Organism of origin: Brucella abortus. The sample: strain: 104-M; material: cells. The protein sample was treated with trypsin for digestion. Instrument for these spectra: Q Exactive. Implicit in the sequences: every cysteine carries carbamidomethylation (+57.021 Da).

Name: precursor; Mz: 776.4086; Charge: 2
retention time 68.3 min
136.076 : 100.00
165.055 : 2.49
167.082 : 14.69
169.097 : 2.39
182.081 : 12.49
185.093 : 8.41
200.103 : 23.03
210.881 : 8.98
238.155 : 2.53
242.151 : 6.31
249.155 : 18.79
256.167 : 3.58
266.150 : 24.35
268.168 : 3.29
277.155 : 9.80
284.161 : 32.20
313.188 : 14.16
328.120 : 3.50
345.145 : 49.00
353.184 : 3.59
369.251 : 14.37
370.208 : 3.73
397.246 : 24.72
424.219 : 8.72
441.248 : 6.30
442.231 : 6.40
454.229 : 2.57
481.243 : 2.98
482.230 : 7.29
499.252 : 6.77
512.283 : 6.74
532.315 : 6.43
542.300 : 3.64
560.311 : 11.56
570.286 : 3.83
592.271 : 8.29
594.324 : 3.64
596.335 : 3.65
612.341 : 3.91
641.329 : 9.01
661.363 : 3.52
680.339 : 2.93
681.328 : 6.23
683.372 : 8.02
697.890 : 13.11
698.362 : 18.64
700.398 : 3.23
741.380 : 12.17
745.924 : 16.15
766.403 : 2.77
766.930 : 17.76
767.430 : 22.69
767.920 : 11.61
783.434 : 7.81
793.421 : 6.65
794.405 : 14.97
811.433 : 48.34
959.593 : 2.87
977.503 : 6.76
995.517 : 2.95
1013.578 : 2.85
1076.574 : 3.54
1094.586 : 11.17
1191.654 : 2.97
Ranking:
#1 AQLQAEGIPSVIYY, 99%
PTMs: none
Formula: C72H110N16O22
Calculated monoisotopic mass: 1550.7981 Da
Precursor mass error: +3.0 ppm
Explained intensity: 68%
Source protein: DegT/DnrJ/EryC1/StrS family protein (BruAb1_1588, Q57BS1)
Species: Brucella abortus
Order not fixed by the main ion series: A1-Q2, G7-I8, P9-S10
Assignments:
immonium Y 136.076
internal-PS-H2O 167.082
y1 182.081
internal-PS 185.093
b2 200.103
internal-QL 242.151
internal-PSV-H2O 266.150
internal-GIP 268.168
internal-IY 277.155
internal-PSV 284.161
b3 313.188
y2 345.145
internal-QLQ 370.208
internal-IPSV 397.246
b4-NH3 424.219
b4 441.248
internal-LQAE 442.231
b5 512.283
internal-PSVIY 560.311
b6 641.329
b7-H2O 680.339
b7-NH3 681.328
y6 741.380
a8 783.434
b8-H2O 793.421
b8-NH3 794.405
b8 811.433
b10-H2O 977.503
b10 995.517
b11-H2O 1076.574
b11 1094.586